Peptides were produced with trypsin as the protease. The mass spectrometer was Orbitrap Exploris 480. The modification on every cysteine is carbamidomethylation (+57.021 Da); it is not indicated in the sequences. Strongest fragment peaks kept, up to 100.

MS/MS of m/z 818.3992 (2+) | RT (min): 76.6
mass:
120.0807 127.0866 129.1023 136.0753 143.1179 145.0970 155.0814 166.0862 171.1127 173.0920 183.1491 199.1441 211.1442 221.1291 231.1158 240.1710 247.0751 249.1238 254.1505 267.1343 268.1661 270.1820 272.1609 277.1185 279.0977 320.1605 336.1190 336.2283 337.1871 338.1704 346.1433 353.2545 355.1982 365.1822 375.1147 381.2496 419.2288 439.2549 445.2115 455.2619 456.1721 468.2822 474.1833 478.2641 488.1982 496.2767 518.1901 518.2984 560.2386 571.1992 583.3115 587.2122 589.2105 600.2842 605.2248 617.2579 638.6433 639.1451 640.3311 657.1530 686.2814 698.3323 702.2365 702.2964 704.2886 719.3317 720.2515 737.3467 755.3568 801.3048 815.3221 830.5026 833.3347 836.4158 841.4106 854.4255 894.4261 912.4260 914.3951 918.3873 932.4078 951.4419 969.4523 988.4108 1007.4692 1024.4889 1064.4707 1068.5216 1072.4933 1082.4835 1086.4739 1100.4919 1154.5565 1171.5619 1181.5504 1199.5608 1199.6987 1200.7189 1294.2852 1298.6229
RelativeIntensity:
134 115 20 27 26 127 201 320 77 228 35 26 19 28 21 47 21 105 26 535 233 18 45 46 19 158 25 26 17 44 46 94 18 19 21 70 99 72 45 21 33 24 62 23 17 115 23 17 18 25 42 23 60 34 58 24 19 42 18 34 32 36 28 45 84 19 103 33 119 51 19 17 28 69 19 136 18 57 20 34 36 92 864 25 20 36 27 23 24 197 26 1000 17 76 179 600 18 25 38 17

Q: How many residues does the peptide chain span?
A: Peptide length = 16 residues.

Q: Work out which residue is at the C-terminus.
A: Phenylalanine, i.e. F.

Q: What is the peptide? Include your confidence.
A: GPLLDSGDVDMVVATF - confident

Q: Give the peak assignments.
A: 1100.4919 b_11; 969.4523 b_10; 1199.5608 b_12; 267.1343 y_2; 166.0862 y_1; 268.1661 b_3; 173.0920 int AT; 155.0814 b_2; 1082.4835 b_11-H2O; 1181.5504 b_12-H2O; 320.1605 y_3-H2O; 854.4255 b_9; 120.0807 imm(F); 145.0970 int AT-CO; 755.3568 b_8; 496.2767 b_5; 127.0866 a_2; 249.1238 y_2-H2O; 419.2288 y_4-H2O; 353.2545 a_4; 951.4419 b_10-H2O; 171.1127 int VA; 1171.5619 a_12; 439.2549 int PLLD; 381.2496 b_4; 836.4158 b_9-H2O; 240.1710 a_3; 346.1433 int VDM; 272.1609 int VAT; 445.2115 int VDMV; 338.1704 y_3; 583.3115 b_6; 183.1491 int PL-CO; 737.3467 b_8-H2O; 254.1505 int VAT-H2O; 199.1441 int VV; 143.1179 int VA-CO; 1072.4933 a_11; 468.2822 a_5; 478.2641 b_5-H2O; 375.1147 int DSGD; 247.0751 int DM; 231.1158 int MV; 211.1442 int PL; 270.1820 int VVA; 640.3311 b_7; 1298.6229 b_13; 518.2984 y_5-H2O